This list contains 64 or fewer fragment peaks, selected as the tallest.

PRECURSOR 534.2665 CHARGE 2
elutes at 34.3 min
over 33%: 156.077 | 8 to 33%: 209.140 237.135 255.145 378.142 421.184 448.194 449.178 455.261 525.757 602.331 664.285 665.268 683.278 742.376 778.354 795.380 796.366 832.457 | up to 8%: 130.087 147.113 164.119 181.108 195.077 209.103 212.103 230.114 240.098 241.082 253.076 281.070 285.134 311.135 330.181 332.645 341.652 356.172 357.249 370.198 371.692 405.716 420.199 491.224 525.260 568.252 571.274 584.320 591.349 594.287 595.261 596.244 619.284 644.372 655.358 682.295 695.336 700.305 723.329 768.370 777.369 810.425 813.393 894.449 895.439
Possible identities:
#1 QEAHFSLVH [0.99]
Mods: none; Calculated monoisotopic mass: 1066.5196 Da; Error: -1.1 ppm; Bonds covered: 7 of 8; Peptide ends: one end was not made by the enzyme; Residues whose order the peaks leave open: Q1-E2
What each peak is:
156.077	y1
181.108	int AH-28
209.103	int AH
230.114	a2
237.135	y2-18
240.098	b2-18
241.082	b2-17
255.145	y2
285.134	int HF
311.135	b3-18
341.652	b6-18^2
356.172	int AHF
370.198	y6^2
405.716	y7^2
448.194	b4-18
449.178	b4-17
455.261	y4
525.260	p-18^2
525.757	p-17^2
584.320	y5-18
595.261	b5-18
596.244	b5-17
602.331	y5
682.295	b6-18
683.278	b6-17
700.305	b6
795.380	b7-18
796.366	b7-17
810.425	y7
813.393	b7
894.449	b8-18
895.439	b8-17

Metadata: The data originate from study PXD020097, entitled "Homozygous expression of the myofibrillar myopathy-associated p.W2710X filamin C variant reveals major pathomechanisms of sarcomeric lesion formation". The sample is from Mus musculus. Experimental condition: material: soleus muscle fiber sarcoplasm, laser-microdissected; extract: tryptic digest. Proteolysis: trypsin. Mass spectrometer: Q Exactive.